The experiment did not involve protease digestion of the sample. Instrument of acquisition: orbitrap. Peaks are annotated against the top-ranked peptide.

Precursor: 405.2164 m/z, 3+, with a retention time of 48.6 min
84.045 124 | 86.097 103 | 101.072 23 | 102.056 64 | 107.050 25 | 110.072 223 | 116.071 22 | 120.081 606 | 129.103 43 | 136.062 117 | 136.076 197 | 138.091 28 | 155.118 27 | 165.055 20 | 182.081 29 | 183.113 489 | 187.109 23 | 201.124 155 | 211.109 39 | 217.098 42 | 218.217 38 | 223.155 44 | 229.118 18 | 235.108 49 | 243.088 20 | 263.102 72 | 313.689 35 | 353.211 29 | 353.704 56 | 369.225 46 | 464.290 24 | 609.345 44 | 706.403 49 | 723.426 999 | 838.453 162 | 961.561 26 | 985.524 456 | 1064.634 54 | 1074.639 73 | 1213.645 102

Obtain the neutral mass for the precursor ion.
In daltons, 1212.627, from (m/z − 1.00728) × 3.

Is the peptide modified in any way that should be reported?
No reportable modification.

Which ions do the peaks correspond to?
84.045: immonium E-H2O, 102.056: a1+, 116.071: y1+, 120.081: immonium F, 201.124: a2+, 211.109: b2-H2O+, 229.118: b2+, 235.108: internal FD-CO, 263.102: internal FD, 313.689: y5++, 353.211: y6-H2O++, 353.704: y6-NH3++, 369.225: y3+, 609.345: y5-NH3+, 706.403: y6-NH3+, 723.426: y6+, 838.453: y7+, 985.524: y8+

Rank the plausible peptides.
EVFDPTRPRP (firm, 99%)

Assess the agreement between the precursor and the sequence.
Expected m/z 405.2157; deviation +1.9 ppm.